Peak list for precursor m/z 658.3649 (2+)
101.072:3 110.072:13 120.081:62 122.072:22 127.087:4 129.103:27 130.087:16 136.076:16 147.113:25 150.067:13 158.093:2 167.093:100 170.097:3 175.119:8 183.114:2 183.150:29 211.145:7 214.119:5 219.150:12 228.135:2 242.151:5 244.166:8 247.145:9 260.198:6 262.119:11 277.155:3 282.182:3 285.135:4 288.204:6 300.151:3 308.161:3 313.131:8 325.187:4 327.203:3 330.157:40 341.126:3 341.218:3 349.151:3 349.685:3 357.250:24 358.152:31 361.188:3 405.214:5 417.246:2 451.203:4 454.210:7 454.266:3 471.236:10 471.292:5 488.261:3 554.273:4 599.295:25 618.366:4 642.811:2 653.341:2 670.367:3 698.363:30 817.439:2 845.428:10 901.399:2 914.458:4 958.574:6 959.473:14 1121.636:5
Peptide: H[Carbamidomethyl]YLQVFNPIK
Reliability: 0.45
Runners-up: [Carbamidomethyl]-HYLQVFNPIK [0.45]
Species: Equus caballus
Peaks accounted for, assuming the first: imm Q = 101.072; imm H = 110.072; imm F = 120.081; y1-H2O = 129.103; y1-NH3 = 130.087; imm Y = 136.076; y1 = 147.113; a1 = 167.093; internal-PI-CO = 183.150; internal-PI = 211.145; internal-VF-CO = 219.150; internal-QV = 228.135; internal-LQ = 242.151; internal-VF = 247.145; y2 = 260.198; internal-FN = 262.119; internal-YL = 277.155; internal-NPI = 325.187; a2 = 330.157; internal-LQV = 341.218; b5++ = 349.685; y3 = 357.250; b2 = 358.152; internal-VFN = 361.188; internal-YLQ = 405.214; y4-NH3 = 454.266; b3 = 471.236; y4 = 471.292; b4 = 599.295; y5 = 618.366; a5 = 670.367; b5 = 698.363; a6 = 817.439; b6 = 845.428; y8 = 958.574; b7 = 959.473; y9 = 1121.636

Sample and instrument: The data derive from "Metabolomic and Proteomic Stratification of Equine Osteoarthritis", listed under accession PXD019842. The sample was obtained from Equus caballus. Recorded for this sample: material: synovial fluid; extract: ProteoMiner depleted. The peptides result from digestion with trypsin. Instrument | Q Exactive.